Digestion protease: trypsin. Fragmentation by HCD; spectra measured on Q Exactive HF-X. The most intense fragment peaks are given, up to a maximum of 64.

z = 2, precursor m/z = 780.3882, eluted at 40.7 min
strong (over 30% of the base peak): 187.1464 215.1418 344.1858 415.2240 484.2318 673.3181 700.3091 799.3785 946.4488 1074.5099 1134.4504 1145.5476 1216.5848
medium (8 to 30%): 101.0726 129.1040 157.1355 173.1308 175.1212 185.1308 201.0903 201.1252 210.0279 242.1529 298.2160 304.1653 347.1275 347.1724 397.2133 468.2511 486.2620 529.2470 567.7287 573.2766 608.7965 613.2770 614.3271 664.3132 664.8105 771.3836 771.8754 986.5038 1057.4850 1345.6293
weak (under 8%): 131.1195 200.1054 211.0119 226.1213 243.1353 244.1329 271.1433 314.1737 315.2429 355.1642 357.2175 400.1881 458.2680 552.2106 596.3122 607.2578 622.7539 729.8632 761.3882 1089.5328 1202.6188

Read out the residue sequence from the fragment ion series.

The precursor sits at m/z 780.3882 with charge 2+, so the neutral mass is 1558.762 Da.

With water plus a proton (19.018) as the starting point, the y ladder from the C-terminus reads:
y1 175.1212: +156.1034 = R
y3 347.1724: +172.0512 = a gap, perhaps D + G
y4 484.2318: +137.0594 = H
y5 613.2770: +129.0452 = E
y6 700.3091: +87.0321 = S
y7 799.3785: +99.0694 = V
y8 946.4488: +147.0703 = F
y9 1074.5099: +128.0611 = Q
y10 1145.5476: +71.0377 = A
y11 1216.5848: +71.0372 = A
y12 1345.6293: +129.0445 = E
From: last y ion; to: whole peptide (MH+); difference: 214.14 = a gap, perhaps L/I + T

Reading the b ions from the N-terminus, with a proton (1.007) as the start:
b2 215.1418: +214.1345 = a gap, perhaps L/I + T
b3 344.1858: +129.0440 = E
b4 415.2240: +71.0382 = A
b5 486.2620: +71.0380 = A
b6 614.3271: +128.0651 = Q
b7 761.3882: +147.0611 = F

These singly charged ions give only part of the sequence: [214.1345]EAAQFVSEH[172.0512]R.

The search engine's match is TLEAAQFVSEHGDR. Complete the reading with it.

214.1345 Da is TL, whose residues add up to 214.132.
172.0512 Da is GD, whose residues add up to 172.048.
Peptide mass: 1558.738 Da (calculated).

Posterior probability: 99%
Fragment ions:
101.0726 → imm(Q)
175.1212 → y1
187.1464 → a2
200.1054 → int AQ
201.0903 → int EA
215.1418 → b2
243.1353 → int LE
271.1433 → int AAQ
314.1737 → int LEA
344.1858 → b3
347.1724 → y3
397.2133 → b4-18
400.1881 → int EAAQ
415.2240 → b4
458.2680 → a5
468.2511 → b5-18
484.2318 → y4
486.2620 → b5
529.2470 → y9-17(2+)
573.2766 → y10(2+)
596.3122 → b6-18
608.7965 → y11(2+)
613.2770 → y5
614.3271 → b6
664.3132 → y12-18(2+)
664.8105 → y12-17(2+)
673.3181 → y12(2+)
700.3091 → y6
729.8632 → y13(2+)
761.3882 → b7
771.3836 → prec-18(2+)
771.8754 → prec-17(2+)
799.3785 → y7
946.4488 → y8
1057.4850 → y9-17
1074.5099 → y9
1145.5476 → y10
1216.5848 → y11
1345.6293 → y12